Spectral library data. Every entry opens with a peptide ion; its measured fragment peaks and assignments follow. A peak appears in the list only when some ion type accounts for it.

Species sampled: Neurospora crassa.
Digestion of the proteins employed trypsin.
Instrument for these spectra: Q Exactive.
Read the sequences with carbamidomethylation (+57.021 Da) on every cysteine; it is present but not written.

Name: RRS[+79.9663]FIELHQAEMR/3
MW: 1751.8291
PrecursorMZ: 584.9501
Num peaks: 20
101.072 9 Imm-Q
102.056 10 Imm-E
110.072 100 Imm-H
112.088 12 Imm-R-NH3
120.081 32 Imm-F
157.110 4 b2++
158.093 5 y1-NH3+
175.119 51 y1+
306.160 21 y2+
379.207 3 int(LHQ)
386.178 5 y6++
435.205 9 y3+
506.242 9 y4+
511.291 2 b8-H3PO4++
552.293 13 precursor-H3PO4+++
617.278 3 y5-NH3+
634.296 19 y5+
675.354 2 b11-H3PO4++
740.347 3 b5+
771.360 8 y6+
Confidence in the match: almost certain, 99%

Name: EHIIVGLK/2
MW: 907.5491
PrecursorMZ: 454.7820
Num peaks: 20
102.056 7 a1+
110.072 86 Imm-H
129.103 100 y1-H2O+
130.087 32 y1-NH3+
147.113 38 y1+
239.115 3 a2+
249.099 54 b2-H2O+
260.197 7 y2+
267.109 30 b2+
270.182 10 int(IVG)
317.219 24 y3+
362.182 16 b3-H2O+
364.238 2 int(HII)
380.193 17 b3+
383.266 7 int(IIVG)
390.262 7 y7++
416.289 14 y4+
475.266 3 b4-H2O+
529.372 10 y5+
642.456 11 y6+
Confidence in the match: almost certain, 99%

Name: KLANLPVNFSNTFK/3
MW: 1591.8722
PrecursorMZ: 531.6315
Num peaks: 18
101.108 3 a1+
120.081 77 Imm-F
129.103 100 y1-H2O+
130.087 21 y1-NH3+
147.113 24 y1+
294.181 9 y2+
299.172 8 int(LAN)
395.230 6 y3+
410.240 11 b4-NH3+
427.271 6 b4+
509.272 3 y4+
512.358 7 a5+
523.329 12 b5-NH3+
540.353 35 b5+
596.304 13 y5+
743.377 7 y6+
840.396 3 y7-NH3+
857.415 9 y7+
Confidence in the match: almost certain, 99%